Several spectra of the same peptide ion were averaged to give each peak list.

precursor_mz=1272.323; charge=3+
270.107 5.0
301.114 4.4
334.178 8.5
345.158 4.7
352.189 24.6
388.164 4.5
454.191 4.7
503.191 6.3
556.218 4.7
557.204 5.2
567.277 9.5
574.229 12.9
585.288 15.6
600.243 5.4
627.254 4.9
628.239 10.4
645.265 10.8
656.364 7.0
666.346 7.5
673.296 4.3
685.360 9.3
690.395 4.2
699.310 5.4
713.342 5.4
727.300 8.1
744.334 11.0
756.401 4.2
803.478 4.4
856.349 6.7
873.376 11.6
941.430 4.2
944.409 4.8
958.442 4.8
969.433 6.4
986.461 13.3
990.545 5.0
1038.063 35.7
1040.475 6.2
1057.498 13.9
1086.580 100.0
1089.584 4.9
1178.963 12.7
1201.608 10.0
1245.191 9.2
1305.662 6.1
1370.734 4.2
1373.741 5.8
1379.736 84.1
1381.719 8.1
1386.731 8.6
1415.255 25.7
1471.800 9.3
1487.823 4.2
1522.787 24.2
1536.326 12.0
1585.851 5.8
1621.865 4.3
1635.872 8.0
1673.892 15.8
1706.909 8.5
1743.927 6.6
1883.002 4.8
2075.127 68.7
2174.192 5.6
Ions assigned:
1086.580 y10
1201.608 y11
1522.787 y14
1635.872 y15
1706.909 y16
2075.127 y20
1038.063 y20^2
2174.192 y21
1245.191 y24^2
1379.736 y27^2
1415.255 y28^2
1471.800 y29^2
1536.326 y30^2
1585.851 y31^2
345.158 b3
574.229 b5
645.265 b6
744.334 b7
873.376 b8
986.461 b9
1057.498 b10
1370.734 y27-18^2
556.218 b5-18
557.204 b5-17
627.254 b6-18
628.239 b6-17
856.349 b8-17
969.433 b9-17
1040.475 b10-17
270.107 int. PGD
301.114 int. NDA
388.164 int. C(cam)LN
503.191 int. C(cam)LND
585.288 int. PGDTTL
Best hit: AC(cam)LNDAVELAPGDTTLVPTGLAIHIADPSLAAMMLPR
Certainty: fairly high
Runners-up: none in contention
Mods: carbamidomethylation on C2 | Chemical formula: C166H276N44O52S3 | Theoretical neutral mass: 3813.9467 Da | Matched intensity: 73% | Taxon: Escherichia coli | Order taken from the database: A1-L3, N4-D5, P11-D13, T14-L16, P18-L21, H24-A26, P28-R37

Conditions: Sample origin: Escherichia coli. For these spectra the fragmentation method was HCD.